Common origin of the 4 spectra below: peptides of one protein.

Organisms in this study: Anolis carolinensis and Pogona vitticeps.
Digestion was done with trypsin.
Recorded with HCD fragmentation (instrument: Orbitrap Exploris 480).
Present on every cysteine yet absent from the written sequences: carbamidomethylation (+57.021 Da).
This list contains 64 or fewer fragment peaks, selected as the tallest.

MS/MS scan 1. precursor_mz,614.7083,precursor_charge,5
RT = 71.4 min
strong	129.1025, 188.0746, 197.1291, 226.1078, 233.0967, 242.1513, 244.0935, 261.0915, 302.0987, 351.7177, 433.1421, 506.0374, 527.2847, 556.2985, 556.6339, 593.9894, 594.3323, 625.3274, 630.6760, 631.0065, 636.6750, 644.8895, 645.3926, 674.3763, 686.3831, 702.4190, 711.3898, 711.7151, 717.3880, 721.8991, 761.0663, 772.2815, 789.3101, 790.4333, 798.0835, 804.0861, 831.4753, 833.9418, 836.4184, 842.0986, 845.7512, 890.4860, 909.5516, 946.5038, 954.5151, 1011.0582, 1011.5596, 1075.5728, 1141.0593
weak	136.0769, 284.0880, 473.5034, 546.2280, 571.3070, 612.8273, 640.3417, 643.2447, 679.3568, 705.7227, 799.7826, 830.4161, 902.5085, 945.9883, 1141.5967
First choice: MEGDLNEMEIQLSHANRQAAEATKNLR
How sure: 99%
Ion assignments: 233.0967 [a2+], 242.1513 [int IQ], 244.0935 [int NE], 261.0915 [b2+], 284.0880 [int EGD-H2O], 302.0987 [int EGD], 351.7177 [y6++], 433.1421 [b4+], 527.2847 [y14+++], 546.2280 [b5+], 556.2985 [y15+++], 556.6339 [y15+++ M+1], 593.9894 [y16+++], 636.6750 [y17+++], 643.2447 [b6-NH3+], 674.3763 [y18+++], 686.3831 [y12++], 702.4190 [y6+], 717.3880 [y19+++], 721.8991 [y13++], 761.0663 [y20+++], 772.2815 [b7-NH3+], 789.3101 [b7+], 790.4333 [y14++], 804.0861 [y21+++], 831.4753 [y7+], 833.9418 [y15++], 842.0986 [y22+++], 890.4860 [y16++], 902.5085 [y8+], 945.9883 [y17-NH3++], 954.5151 [y17++], 1011.0582 [y18++], 1011.5596 [y18++ M+1], 1075.5728 [y19++]

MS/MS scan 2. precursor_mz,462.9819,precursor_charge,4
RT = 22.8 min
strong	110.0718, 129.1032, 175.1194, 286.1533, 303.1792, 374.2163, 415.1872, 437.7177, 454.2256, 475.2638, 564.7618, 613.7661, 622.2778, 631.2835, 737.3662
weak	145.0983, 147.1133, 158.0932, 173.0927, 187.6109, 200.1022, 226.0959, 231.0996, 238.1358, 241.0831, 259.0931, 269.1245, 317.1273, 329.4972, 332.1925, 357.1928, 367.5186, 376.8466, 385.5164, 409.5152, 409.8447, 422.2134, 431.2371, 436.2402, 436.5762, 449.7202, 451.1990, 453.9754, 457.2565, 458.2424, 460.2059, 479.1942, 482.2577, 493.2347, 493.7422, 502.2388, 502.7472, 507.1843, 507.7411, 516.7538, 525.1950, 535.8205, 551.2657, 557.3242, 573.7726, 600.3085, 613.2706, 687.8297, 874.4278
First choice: EEEHHRTINDLTAQR
How sure: 99%
Ion assignments: 110.0718 [imm. H], 145.0983 [int TA-CO], 158.0932 [y1-NH3+], 173.0927 [int TA], 175.1194 [y1+], 187.6109 [y3++], 200.1022 [int AQ], 231.0996 [a2+], 238.1358 [y4++], 241.0831 [b2-H2O+], 259.0931 [b2+], 286.1533 [y2-NH3+], 303.1792 [y2+], 357.1928 [y3-NH3+], 374.2163 [y3+], 451.1990 [b7-H2O++], 457.2565 [y4-H2O+], 458.2424 [y4-NH3+], 460.2059 [b7++], 475.2638 [y4+], 507.1843 [b4-H2O+], 507.7411 [b8-H2O++], 525.1950 [b4+], 564.7618 [b9-H2O++], 573.7726 [b9++], 622.2778 [b10-H2O++], 631.2835 [b10++], 687.8297 [b11++]

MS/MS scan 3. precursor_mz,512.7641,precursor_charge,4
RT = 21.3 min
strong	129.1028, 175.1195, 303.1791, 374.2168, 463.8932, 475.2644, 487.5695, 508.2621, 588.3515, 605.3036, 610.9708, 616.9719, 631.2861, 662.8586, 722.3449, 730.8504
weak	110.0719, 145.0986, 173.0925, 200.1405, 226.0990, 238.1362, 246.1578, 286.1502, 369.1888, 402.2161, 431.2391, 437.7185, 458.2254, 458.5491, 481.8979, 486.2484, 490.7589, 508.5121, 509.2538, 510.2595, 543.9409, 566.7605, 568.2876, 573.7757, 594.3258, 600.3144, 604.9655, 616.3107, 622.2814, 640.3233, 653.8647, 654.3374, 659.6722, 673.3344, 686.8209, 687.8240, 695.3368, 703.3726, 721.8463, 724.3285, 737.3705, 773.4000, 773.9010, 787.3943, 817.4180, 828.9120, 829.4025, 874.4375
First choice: AKEEEHHRTINDLTAQR
How sure: 99%
Ion assignments: 110.0719 [imm. H], 145.0986 [int TA-CO], 173.0925 [int TA], 175.1195 [y1+], 200.1405 [b2+], 238.1362 [y4++], 286.1502 [y2-NH3+], 303.1791 [y2+], 374.2168 [y3+], 458.2254 [b4+], 475.2644 [y4+], 487.5695 [b12+++], 508.2621 [prec-H2O++++], 508.5121 [prec-NH3++++], 509.2538 [b8++], 588.3515 [y5+], 594.3258 [y10++], 616.3107 [b10++], 616.9719 [y15+++], 659.6722 [y16+++], 662.8586 [y11++], 673.3344 [b11++], 703.3726 [y6+], 721.8463 [b12-H2O++], 722.3449 [b12-NH3++], 724.3285 [b6+], 730.8504 [b12++], 787.3943 [b13++], 817.4180 [y7+], 828.9120 [b14-H2O++], 829.4025 [b14-NH3++]

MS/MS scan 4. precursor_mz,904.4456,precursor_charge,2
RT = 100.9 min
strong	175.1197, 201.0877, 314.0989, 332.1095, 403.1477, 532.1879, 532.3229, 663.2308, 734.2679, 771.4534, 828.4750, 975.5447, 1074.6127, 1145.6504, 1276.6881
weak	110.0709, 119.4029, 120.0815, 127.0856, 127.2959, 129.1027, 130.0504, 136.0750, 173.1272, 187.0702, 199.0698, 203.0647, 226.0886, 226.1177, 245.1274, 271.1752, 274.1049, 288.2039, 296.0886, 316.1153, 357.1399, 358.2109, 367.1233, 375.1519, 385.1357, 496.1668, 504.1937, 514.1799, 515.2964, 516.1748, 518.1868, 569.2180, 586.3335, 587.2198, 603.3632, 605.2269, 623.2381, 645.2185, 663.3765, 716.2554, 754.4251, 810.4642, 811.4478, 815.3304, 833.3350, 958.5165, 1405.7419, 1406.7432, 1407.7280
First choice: [+42.0106]-SSDAEMAVFGPAAPFLR
How sure: 99%
Ion assignments: 120.0815 [imm. F], 130.0504 [b1+], 175.1197 [y1+], 187.0702 [int DA], 199.0698 [b2-H2O+], 201.0877 [int AE], 203.0647 [int SD], 226.1177 [int GPA], 245.1274 [int PF], 271.1752 [y2-NH3+], 274.1049 [int SDA], 288.2039 [y2+], 314.0989 [b3-H2O+], 316.1153 [int DAE], 332.1095 [b3+], 358.2109 [int PFL], 375.1519 [a4+], 385.1357 [b4-H2O+], 403.1477 [b4+], 504.1937 [a5+], 514.1799 [b5-H2O+], 515.2964 [y4-NH3+], 532.1879 [b5+], 532.3229 [y4+], 586.3335 [y5-NH3+], 603.3632 [y5+], 645.2185 [b6-H2O+], 663.2308 [b6+], 716.2554 [b7-H2O+], 734.2679 [b7+], 754.4251 [y7-NH3+], 771.4534 [y7+], 811.4478 [y8-NH3+], 815.3304 [b8-H2O+], 828.4750 [y8+], 833.3350 [b8+], 958.5165 [y9-NH3+], 975.5447 [y9+], 1074.6127 [y10+], 1145.6504 [y11+], 1276.6881 [y12+], 1405.7419 [y13+], 1406.7432 [y13+ M+1]

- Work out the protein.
  Myosin-4-like (LOC110075058, A0ABM5FMB9, Pogona vitticeps).